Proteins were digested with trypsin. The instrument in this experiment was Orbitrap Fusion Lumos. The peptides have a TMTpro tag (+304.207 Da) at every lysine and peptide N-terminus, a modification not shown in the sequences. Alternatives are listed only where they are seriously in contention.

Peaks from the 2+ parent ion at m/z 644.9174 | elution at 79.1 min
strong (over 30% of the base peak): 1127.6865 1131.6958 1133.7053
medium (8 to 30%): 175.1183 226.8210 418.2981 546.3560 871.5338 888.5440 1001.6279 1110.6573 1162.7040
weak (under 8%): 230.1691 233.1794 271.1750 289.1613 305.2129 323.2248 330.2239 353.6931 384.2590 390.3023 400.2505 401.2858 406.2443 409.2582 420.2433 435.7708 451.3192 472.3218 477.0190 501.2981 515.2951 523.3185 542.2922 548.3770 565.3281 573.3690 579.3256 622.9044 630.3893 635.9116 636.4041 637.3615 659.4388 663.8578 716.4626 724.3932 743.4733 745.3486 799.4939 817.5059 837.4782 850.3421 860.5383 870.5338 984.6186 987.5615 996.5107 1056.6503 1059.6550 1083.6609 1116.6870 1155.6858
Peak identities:
175.1183 → y1
271.1750 → y2-NH3
305.2129 → whole tag
384.2590 → y3-NH3
390.3023 → a1
401.2858 → y3
418.2981 → b1
472.3218 → y4
546.3560 → b2
573.3690 → y5
630.3893 → y6
635.9116 → prec-H2O^2+
636.4041 → prec-NH3^2+
659.4388 → b3
716.4626 → b4
743.4733 → y7
799.4939 → b5-H2O
817.5059 → b5
870.5338 → b6-H2O
871.5338 → y8
888.5440 → b6
1001.6279 → b7
First choice: LQLGTALLR
Confidence: 99%
Mass error: +0.3 ppm; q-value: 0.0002; Precursor neutral mass: 1287.820 Da